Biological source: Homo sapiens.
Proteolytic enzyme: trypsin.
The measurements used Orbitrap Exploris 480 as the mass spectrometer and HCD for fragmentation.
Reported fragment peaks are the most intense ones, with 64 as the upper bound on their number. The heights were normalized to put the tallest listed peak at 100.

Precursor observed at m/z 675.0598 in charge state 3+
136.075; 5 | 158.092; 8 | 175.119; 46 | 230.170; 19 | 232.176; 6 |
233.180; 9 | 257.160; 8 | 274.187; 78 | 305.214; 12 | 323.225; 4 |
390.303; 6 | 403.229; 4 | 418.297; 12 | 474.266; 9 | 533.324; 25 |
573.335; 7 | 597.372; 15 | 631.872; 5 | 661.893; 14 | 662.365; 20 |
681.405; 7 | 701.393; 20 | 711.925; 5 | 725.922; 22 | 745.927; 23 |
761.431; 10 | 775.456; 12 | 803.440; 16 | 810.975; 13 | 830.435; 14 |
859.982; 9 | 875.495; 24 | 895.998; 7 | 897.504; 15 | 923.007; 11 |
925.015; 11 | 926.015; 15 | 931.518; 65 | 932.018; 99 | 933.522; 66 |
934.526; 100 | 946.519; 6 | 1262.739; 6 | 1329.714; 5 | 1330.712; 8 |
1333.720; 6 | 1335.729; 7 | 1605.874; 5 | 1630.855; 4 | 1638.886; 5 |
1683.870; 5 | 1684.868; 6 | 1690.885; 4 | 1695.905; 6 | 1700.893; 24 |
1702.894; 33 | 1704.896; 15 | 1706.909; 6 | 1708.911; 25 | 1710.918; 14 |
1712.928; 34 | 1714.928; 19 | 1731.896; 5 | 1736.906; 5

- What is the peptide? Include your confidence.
    [TMTpro]-LDEVK[TMTpro]EQVAEVR [near certain]

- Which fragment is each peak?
  274.19  y2
175.12  y1
533.32  b2
875.50  b10++
745.93  y10++
725.92  b7++
701.39  y6
662.37  b3
803.44  y11++
597.37  b5++
830.44  y7
661.89  b6++
810.98  b9++
418.30  b1
775.46  b8++
305.21  cleaved tag
761.43  b4
474.27  y4
257.16  y2-NH3
158.09  y1-NH3
573.34  y5
681.41  y9++
1262.74  y8
390.30  a1
1605.87  y11
631.87  y8++
403.23  y3

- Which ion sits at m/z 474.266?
  m/z 474.266: y4, the last 4 residues (AEVR), charge 1+.